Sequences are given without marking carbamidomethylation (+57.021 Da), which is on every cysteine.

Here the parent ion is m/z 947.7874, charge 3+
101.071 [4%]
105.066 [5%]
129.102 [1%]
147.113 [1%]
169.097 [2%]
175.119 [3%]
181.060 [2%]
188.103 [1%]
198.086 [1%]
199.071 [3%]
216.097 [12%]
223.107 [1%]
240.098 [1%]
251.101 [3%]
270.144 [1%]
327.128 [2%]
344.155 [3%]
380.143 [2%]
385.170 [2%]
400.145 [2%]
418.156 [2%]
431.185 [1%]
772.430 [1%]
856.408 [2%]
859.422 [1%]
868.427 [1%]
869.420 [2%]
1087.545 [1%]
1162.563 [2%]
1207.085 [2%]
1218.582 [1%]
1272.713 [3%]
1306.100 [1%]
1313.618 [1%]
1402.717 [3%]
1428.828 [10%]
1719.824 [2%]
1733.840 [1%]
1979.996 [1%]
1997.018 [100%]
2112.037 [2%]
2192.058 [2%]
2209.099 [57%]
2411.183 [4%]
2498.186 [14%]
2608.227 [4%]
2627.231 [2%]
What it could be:
  SQQSSDPDPN[Ammonia-loss]CVDRPVEGYLAVAVVR (uncertain, 40%)
  none of these (uncertain, 60%)
Matched peaks:
101.071	immonium Q
175.119	y1
188.103	a2
198.086	b2-H2O
199.071	b2-NH3
216.097	b2
327.128	b3-NH3
344.155	b3
418.156	int QSSD
431.185	b4
772.430	y14^2
1162.563	y21^2
1272.713	y12
1313.618	y24^2
1428.828	y13
1979.996	y18-NH3
1997.018	y18
2112.037	y19
2192.058	y20-NH3
2209.099	y20
2498.186	y23
2608.227	y24-H2O

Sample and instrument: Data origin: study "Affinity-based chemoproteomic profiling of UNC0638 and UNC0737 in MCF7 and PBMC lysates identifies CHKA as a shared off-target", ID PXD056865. Species of origin: Homo sapiens. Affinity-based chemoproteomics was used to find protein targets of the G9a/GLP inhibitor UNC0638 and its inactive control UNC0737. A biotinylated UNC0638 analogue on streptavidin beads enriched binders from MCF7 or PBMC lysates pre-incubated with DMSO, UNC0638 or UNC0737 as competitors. Sample conditions: strain: peripheral blood mononuclear cells; material: whole cell lysate; extract: affinity pull-down on immobilised UNC0965 (biotinylated UNC0638). Proteins were subjected to digestion with trypsin. Instrument for these spectra: Q Exactive. Fragments with a clear isotope pattern were recalculated as singly charged ions.